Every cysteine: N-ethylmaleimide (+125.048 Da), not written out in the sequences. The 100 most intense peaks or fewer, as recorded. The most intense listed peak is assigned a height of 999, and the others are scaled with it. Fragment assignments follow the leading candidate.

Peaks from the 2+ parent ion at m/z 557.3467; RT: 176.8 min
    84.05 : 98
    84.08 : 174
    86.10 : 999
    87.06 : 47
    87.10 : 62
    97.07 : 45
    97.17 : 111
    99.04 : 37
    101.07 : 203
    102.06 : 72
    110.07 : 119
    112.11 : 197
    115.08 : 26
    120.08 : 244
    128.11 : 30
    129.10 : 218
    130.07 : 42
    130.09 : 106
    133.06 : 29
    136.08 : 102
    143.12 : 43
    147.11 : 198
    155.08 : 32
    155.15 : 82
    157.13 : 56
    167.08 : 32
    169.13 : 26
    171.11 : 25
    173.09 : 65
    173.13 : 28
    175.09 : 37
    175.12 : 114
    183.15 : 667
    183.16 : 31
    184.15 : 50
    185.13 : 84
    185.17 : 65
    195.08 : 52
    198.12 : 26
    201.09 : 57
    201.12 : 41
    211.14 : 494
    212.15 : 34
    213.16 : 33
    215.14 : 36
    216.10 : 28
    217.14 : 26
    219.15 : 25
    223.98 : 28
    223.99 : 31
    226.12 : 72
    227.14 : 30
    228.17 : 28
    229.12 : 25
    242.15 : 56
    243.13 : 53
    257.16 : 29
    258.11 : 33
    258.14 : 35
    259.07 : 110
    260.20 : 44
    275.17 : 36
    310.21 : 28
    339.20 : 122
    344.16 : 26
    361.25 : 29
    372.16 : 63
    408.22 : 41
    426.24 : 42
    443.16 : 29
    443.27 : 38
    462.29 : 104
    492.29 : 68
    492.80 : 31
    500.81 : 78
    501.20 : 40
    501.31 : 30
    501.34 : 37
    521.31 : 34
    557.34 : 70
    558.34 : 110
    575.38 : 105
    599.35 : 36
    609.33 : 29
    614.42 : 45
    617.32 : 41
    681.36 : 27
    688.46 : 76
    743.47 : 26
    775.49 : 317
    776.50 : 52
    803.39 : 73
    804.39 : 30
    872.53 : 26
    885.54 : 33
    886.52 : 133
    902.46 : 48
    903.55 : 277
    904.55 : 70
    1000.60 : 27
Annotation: -
Best candidate: unknown
Precursor neutral mass: 1112.679 Da

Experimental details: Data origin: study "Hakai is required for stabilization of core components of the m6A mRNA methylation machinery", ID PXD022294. Taxon: Drosophila melanogaster. Conditions of this sample: strain: S2R+; material: cells; genotype: control knockdown (lacZ dsRNA). Proteins were digested with trypsin. Note that the data were acquired on Q Exactive Plus with HCD fragmentation.